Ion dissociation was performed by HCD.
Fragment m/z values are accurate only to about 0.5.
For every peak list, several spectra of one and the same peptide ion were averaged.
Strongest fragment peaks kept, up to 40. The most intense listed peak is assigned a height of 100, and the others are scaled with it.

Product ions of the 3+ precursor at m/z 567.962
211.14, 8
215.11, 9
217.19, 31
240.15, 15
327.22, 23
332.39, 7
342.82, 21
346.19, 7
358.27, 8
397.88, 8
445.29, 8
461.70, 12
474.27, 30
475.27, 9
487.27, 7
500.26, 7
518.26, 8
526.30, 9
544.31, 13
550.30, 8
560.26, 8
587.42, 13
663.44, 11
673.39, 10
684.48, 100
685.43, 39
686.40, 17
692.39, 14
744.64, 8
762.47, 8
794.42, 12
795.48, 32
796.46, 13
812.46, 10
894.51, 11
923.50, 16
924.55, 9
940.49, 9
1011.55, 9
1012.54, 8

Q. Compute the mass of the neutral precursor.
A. 1700.864 Da, which is the difference m/z − 1.00728 multiplied by 3.

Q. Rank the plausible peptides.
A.
1. LMGGGAGFAQQPL(+6.02)FSSK: almost certain

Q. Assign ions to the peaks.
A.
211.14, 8 unassigned
215.11, 9 unassigned
217.19, 31 a2
240.15, 15 unassigned
327.22, 23 unassigned
332.39, 7 unassigned
342.82, 21 y6^2
346.19, 7 b8^2
358.27, 8 unassigned
397.88, 8 unassigned
445.29, 8 unassigned
461.70, 12 unassigned
474.27, 30 unassigned
475.27, 9 unassigned
487.27, 7 b6
500.26, 7 unassigned
518.26, 8 unassigned
526.30, 9 b7-18
544.31, 13 b7
550.30, 8 unassigned
560.26, 8 unassigned
587.42, 13 y5
663.44, 11 unassigned
673.39, 10 unassigned
684.48, 100 y6
685.43, 39 y6 13C
686.40, 17 unassigned
692.39, 14 unassigned
744.64, 8 unassigned
762.47, 8 b9
794.42, 12 unassigned
795.48, 32 unassigned
796.46, 13 unassigned
812.46, 10 y7
894.51, 11 unassigned
923.50, 16 y8-17
924.55, 9 y8-17 13C
940.49, 9 y8
1011.55, 9 y9
1012.54, 8 unassigned

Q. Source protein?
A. UPF0441 protein YgiB (ygiB, P0ADT2), residues 134 to 150.

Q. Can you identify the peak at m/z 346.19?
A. The ion b8^2 gives the peak at m/z 346.19; it corresponds to the first 8 residues (LMGGGAGF), charge 2+.

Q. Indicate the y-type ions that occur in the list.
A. y5, y6, y7, y8 and y9.

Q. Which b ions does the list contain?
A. b6, b7, b8 and b9.